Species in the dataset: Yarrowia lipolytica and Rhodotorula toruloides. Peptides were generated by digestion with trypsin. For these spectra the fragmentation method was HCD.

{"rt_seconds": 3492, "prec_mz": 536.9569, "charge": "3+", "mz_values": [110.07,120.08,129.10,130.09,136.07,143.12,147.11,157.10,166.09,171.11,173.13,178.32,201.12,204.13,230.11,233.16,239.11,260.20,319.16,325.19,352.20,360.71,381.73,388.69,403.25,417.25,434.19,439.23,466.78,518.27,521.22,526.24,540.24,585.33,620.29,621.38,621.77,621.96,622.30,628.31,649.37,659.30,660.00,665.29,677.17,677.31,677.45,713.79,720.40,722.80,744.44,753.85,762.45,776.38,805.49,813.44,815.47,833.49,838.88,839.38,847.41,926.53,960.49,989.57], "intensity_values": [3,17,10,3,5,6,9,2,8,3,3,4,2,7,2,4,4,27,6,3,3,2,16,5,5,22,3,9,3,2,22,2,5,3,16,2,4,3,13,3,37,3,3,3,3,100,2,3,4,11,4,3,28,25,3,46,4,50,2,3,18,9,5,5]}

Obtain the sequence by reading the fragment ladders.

Neutral precursor mass: 1607.849 Da, from m/z 536.9569 at charge 3+.

y fragments, read from the C-terminus, starting with one water and one proton (19.018):
y1 147.11: +128.09 = K
y2 204.13: +57.02 = G
y3 319.16: +115.03 = D
y4 434.19: +115.03 = D
y5 521.22: +87.03 = S
y6 620.29: +99.07 = V
y7 677.31: +57.02 = G
y8 776.38: +99.07 = V
y9 847.41: +71.03 = A
y10 960.49: +113.08 = L/I
Between the last y ion and the whole peptide (MH+): 648.37 = an unassigned stretch

Here is the b series, read from the N-terminus and starting from a proton (1.007):
b2 239.11: +238.10 = tentatively H + T, order unknown
b3 352.20: +113.09 = L/I
b4 439.23: +87.03 = S
b6 649.37: +210.14 = tentatively L/I + P, order unknown
b7 762.45: +113.08 = L/I
b8 833.49: +71.04 = A
b10 989.57: +156.08 = tentatively G + V, order unknown

The steps fix [gap 238.10]LS[gap 210.14]LAVGVSDDGK, where a mass stands for residues that they leave open. Any L could be I.

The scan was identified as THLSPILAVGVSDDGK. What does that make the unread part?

238.10 Da is TH, whose residues add up to 238.107.
210.14 Da is PI, whose residues add up to 210.137.
Its calculated mass is 1607.852 Da, and the precursor gives 1607.849.

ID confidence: 0.99
Annotated peaks: imm. H 110.07; y1-H2O+ 129.10; y1-NH3+ 130.09; int(AV-CO) 143.12; y1+ 147.11; int(VG) 157.10; int(AV) 171.11; int(LS-CO) 173.13; int(LS) 201.12; y2+ 204.13; b2+ 239.11; y3+ 319.16; b6++ 325.19; b3+ 352.20; b7++ 381.73; y8++ 388.69; b8++ 417.25; y4+ 434.19; b4+ 439.23; b9++ 466.78; b5-H2O+ 518.27; y5+ 521.22; y6+ 620.29; b6+ 649.37; y7-H2O+ 659.30; y7+ 677.31; b7-H2O+ 744.44; b7+ 762.45; y8+ 776.38; a8+ 805.49; b8-H2O+ 815.47; b8+ 833.49; y9+ 847.41; y10+ 960.49; b10+ 989.57